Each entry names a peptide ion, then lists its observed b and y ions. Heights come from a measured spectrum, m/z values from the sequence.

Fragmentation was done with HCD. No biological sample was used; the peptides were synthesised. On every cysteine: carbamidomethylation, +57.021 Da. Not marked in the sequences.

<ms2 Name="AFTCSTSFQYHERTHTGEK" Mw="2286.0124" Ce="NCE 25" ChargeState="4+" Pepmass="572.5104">
<mz>147.113 219.113 434.225 539.237 547.771 603.283 629.302 656.627 690.310 693.331 714.310 766.866 808.352 810.382 860.906 904.422 927.405 984.437</mz>
<intensity>38 52 16 19 27 35 29 31 62 24 37 25 14 46 38 100 15 16</intensity>
<label>"y1" "b2" "y4" "b13³⁺" "y9²⁺" "y15³⁺" "y10²⁺" "y16³⁺" "y17³⁺" "y11²⁺" "b18³⁺" "y12²⁺" "b13²⁺" "y13²⁺" "y14²⁺" "y15²⁺" "b15²⁺" "y16²⁺"</label>
</ms2>

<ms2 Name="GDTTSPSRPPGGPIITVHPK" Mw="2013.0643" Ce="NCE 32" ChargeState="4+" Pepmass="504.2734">
<mz>147.113 173.056 240.650 244.166 274.103 291.174 347.716 375.151 381.224 452.784 462.183 480.293 481.295 518.303 555.762 581.341 604.289 606.859 684.909 694.425 728.425 776.952 802.369 807.509 820.468 870.991 904.561 1018.604 1110.517</mz>
<intensity>5 16 1 58 11 7 8 2 24 8 3 20 5 44 3 100 4 8 4 68 32 53 1 13 18 1 2 1 1</intensity>
<label>"y1" "b2" "y4²⁺" "y2" "b3" "y5²⁺" "y6²⁺" "b4" "y3" "y8²⁺" "b5" "y4" "y9²⁺" "y15³⁺" "b12²⁺" "y5" "b13²⁺" "y12²⁺" "y13²⁺" "y6" "y14²⁺" "y15²⁺" "b8" "y7" "y16²⁺" "y17²⁺" "y8" "y10" "b12"</label>
</ms2>

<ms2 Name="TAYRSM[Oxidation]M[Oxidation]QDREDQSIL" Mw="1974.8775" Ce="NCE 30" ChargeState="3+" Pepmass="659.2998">
<mz>132.102 173.092 245.186 437.183 492.257 636.777 701.298 726.324 758.811 820.872 822.841 866.357 902.404 922.899 1116.445</mz>
<intensity>26 9 6 1 1 1 2 1 34 12 35 100 2 22 2</intensity>
<label>"y1" "b2" "y2" "b7²⁺" "b4" "b10²⁺" "b11²⁺" "b6" "b12²⁺" "y13²⁺" "b13²⁺" "b14²⁺" "y14²⁺" "b15²⁺" "b9"</label>
</ms2>

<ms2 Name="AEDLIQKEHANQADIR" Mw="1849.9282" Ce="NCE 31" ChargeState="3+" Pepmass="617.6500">
<mz>175.119 201.087 288.203 316.114 403.230 429.198 462.736 474.267 527.257 532.772 542.282 568.291 591.305 602.326 625.312 655.334 670.341 689.341 711.876 716.369 768.418 782.374 787.406 825.932 890.453 924.465 927.478 1053.507 1064.537 1135.574 1181.602 1249.617 1309.661</mz>
<intensity>9 25 100 48 3 15 7 5 3 5 3 3 14 7 4 18 1 1 30 15 12 14 17 29 4 10 3 9 1 5 4 1 1</intensity>
<label>"y1" "b2" "y2" "b3" "y3" "b4" "y8²⁺" "y4" "y9²⁺" "b9²⁺" "b5" "b10²⁺" "y10²⁺" "y5" "b11²⁺" "y11²⁺" "b6" "b12²⁺" "y12²⁺" "y6" "y13²⁺" "b14²⁺" "y7" "y14²⁺" "y15²⁺" "y8" "b8" "y9" "b9" "b10" "y10" "b11" "y11"</label>
</ms2>

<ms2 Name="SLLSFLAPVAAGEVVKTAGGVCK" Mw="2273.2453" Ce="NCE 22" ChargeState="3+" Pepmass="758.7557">
<mz>147.113 201.123 314.207 401.239 548.308 602.821 638.340 661.392 732.429 771.919 807.438 863.980 937.514 981.030 1037.572</mz>
<intensity>3 40 26 14 11 2 3 11 10 100 95 72 38 60 22</intensity>
<label>"y1" "b2" "b3" "b4" "b5" "y12²⁺" "y13²⁺" "b6" "b7" "y16²⁺" "y17²⁺" "y18²⁺" "y19²⁺" "y20²⁺" "y21²⁺"</label>
</ms2>

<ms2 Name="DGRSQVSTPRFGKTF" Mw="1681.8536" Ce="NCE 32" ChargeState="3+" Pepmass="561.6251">
<mz>166.086 173.056 267.134 272.627 322.162 329.157 365.678 395.229 416.189 416.201 426.740 452.250 520.780 542.778 544.247 570.314 599.319 616.313 643.316 644.823 677.859 708.871 730.348 759.395 831.396 852.473 953.520 1040.552</mz>
<intensity>36 1 26 3 2 2 3 1 2 2 3 1 2 5 14 2 1 1 7 5 1 100 4 10 4 11 2 4</intensity>
<label>"y1" "b2" "y2" "b5²⁺" "b6²⁺" "b3" "b7²⁺" "y3" "b4" "b8²⁺" "y7²⁺" "y4" "y9²⁺" "b10²⁺" "b5" "y10²⁺" "y5" "b11²⁺" "b6" "b12²⁺" "y12²⁺" "b13²⁺" "b7" "b14²⁺" "b8" "y7" "y8" "y9"</label>
</ms2>

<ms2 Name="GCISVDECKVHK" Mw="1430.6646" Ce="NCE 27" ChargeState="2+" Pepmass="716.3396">
<mz>147.113 218.059 284.172 331.143 383.240 418.175 507.755 511.335 517.244 551.271 607.814 632.271 643.287 671.366 687.829 761.313 800.408 915.435 1014.504 1049.439 1101.536 1148.507 1214.620 1285.566</mz>
<intensity>11 95 28 29 9 17 7 6 5 38 41 10 29 17 8 3 26 68 36 5 100 25 26 14</intensity>
<label>"y1" "b2" "y2" "b3" "y3" "b4" "y8²⁺" "y4" "b5" "y9²⁺" "y10²⁺" "b6" "b11²⁺" "y5" "y11²⁺" "b7" "y6" "y7" "y8" "b9" "y9" "b10" "y10" "b11"</label>
</ms2>

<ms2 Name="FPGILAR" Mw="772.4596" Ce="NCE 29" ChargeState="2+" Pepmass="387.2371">
<mz>175.119 236.666 245.128 246.156 302.150 313.703 359.240 415.234 472.324 528.318 529.346 626.398</mz>
<intensity>10 1 8 5 3 99 19 3 15 1 100 34</intensity>
<label>"y1" "y4²⁺" "b2" "y2" "b3" "y6²⁺" "y3" "b4" "y4" "b5" "y5" "y6"</label>
</ms2>

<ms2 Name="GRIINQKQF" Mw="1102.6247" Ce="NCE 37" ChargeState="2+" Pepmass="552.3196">
<mz>166.086 214.130 294.145 327.214 389.216 405.751 422.240 440.298 469.780 554.341 682.399 810.494</mz>
<intensity>25 16 9 13 5 5 6 32 40 53 66 100</intensity>
<label>"y1" "b2" "y2" "b3" "y6²⁺" "b7²⁺" "y3" "b4" "b8²⁺" "b5" "b6" "b7"</label>
</ms2>

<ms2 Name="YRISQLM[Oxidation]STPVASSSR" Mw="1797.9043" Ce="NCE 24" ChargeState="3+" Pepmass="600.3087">
<mz>175.119 320.172 324.677 349.183 352.190 381.219 402.714 436.215 446.230 454.737 498.253 507.252 519.748 520.288 548.776 597.303 606.321 646.837 648.346 682.356 703.373 740.377 761.430 769.388 804.421 891.453 908.466 995.498 1038.488 1096.546</mz>
<intensity>3 2 2 2 38 5 3 5 3 17 3 19 1 2 4 2 7 2 9 2 100 2 12 4 5 9 7 3 2 13</intensity>
<label>"y1" "b2" "b5²⁺" "y3" "y7²⁺" "b6²⁺" "y8²⁺" "y4" "y9²⁺" "b7²⁺" "b8²⁺" "y5" "y10²⁺" "b4" "b9²⁺" "b10²⁺" "y6" "b11²⁺" "b5" "b12²⁺" "y7" "y14²⁺" "b6" "b14²⁺" "y8" "y9" "b7" "b8" "y10" "b9"</label>
</ms2>